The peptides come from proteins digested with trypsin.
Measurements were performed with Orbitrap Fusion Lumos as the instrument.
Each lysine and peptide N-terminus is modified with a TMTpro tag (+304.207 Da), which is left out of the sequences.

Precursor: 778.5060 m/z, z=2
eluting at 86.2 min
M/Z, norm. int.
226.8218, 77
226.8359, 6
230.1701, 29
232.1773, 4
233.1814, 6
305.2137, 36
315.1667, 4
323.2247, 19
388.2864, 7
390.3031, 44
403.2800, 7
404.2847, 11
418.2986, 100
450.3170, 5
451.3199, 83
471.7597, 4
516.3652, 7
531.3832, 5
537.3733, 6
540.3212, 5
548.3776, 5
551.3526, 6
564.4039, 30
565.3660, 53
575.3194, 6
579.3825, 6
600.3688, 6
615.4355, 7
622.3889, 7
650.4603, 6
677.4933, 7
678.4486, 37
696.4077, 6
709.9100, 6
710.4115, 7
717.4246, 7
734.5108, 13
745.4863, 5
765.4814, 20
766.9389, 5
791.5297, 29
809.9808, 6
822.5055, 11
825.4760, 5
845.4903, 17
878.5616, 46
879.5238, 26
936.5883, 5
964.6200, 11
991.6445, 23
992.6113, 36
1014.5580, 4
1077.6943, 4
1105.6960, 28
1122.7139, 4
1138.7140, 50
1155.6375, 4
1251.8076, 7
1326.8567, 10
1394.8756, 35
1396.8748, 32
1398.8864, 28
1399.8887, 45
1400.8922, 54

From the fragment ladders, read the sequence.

For the precursor at m/z 778.5060 in charge state 2+, the neutral mass is 1554.997 Da.

y series (read from the C-terminus; start 19.018, water plus a proton):
y1 451.3199: +432.3021 = K(+304.21)
y2 564.4039: +113.0840 = L/I
y3 677.4933: +113.0894 = L/I
y4 734.5108: +57.0175 = G
y5 791.5297: +57.0189 = G
y6 878.5616: +87.0319 = S
y7 991.6445: +113.0829 = L/I
y8 1138.7140: +147.0695 = F
Final y -> MH+: 417.29 = L/I with the terminal +304.21

b ladder from the N-terminus, baseline proton = 1.007:
b1 418.2986: +417.2913 = L/I with the terminal +304.21
b2 565.3660: +147.0674 = F
b3 678.4486: +113.0826 = L/I
b4 765.4814: +87.0328 = S
b5 822.5055: +57.0241 = G
b6 879.5238: +57.0183 = G
b7 992.6113: +113.0875 = L/I
b8 1105.6960: +113.0847 = L/I
The last b ion falls 432.30 short of MH+ minus water, which corresponds to K(+304.21)

IFLSGGLIK matches; calculated mass 1554.999 Da. These steps cannot tell L from I.

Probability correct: 99%
Peak labels:
m/z 451.32: y1
m/z 564.40: y2
m/z 677.49: y3
m/z 734.51: y4
m/z 791.53: y5
m/z 878.56: y6
m/z 991.64: y7
m/z 1138.71: y8
m/z 418.30: b1
m/z 565.37: b2
m/z 678.45: b3
m/z 765.48: b4
m/z 822.51: b5
m/z 879.52: b6
m/z 992.61: b7
m/z 1105.70: b8
m/z 390.30: a1
m/z 537.37: a2
m/z 650.46: a3
m/z 964.62: a7
m/z 1077.69: a8
m/z 315.17: internal LSGG
m/z 305.21: intact tag